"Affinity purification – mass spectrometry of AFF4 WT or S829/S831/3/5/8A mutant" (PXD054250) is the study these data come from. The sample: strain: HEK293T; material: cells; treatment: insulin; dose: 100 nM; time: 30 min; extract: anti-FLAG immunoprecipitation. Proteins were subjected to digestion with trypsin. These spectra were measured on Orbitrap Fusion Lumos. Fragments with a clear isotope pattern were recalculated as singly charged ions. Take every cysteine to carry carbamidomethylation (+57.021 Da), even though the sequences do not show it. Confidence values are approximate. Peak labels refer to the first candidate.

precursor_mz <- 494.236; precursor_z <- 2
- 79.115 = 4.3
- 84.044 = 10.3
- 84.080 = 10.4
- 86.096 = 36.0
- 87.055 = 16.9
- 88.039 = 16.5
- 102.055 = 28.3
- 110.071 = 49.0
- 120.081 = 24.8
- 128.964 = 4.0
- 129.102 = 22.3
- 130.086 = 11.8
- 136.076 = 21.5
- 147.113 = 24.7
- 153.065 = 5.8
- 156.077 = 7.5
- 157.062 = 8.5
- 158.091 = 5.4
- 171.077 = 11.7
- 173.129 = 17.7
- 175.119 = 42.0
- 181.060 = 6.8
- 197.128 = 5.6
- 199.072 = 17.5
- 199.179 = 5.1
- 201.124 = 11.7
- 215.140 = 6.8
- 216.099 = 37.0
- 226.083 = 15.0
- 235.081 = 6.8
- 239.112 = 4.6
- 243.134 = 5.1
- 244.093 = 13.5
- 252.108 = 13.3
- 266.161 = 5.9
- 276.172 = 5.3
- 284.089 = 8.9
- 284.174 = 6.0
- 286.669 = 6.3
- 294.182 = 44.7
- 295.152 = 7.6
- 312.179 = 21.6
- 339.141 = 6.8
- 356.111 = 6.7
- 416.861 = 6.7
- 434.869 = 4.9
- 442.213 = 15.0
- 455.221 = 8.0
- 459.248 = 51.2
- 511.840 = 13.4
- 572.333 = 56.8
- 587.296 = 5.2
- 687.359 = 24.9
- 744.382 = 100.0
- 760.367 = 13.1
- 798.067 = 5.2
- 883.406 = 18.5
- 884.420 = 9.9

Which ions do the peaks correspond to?
175.119 is y1 +R, 312.179 is y2 +H, 459.248 is y3 +F, 572.333 is y4 +L, 286.669 is y4^2, 687.359 is y5 +D, 744.382 is y6 +G, 244.093 is b2 +NE, 158.091 is y1-NH3, 295.152 is y2-NH3, 226.083 is b2-H2O, 284.089 is b3-NH3, 87.055 is a1, 216.099 is a2, 84.044 is Imm-E-H2O, 86.096 is Imm-L/I, 88.039 is Imm-D, 102.055 is Imm-E, 110.071 is Imm-H, 120.081 is Imm-F

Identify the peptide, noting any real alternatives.
NEGDLFHR 99%

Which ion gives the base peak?
The annotation at m/z 744.382 is y6, which stands for the last 6 residues (GDLFHR), charge 1+.

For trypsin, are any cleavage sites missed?
No site was missed.

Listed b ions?
b2.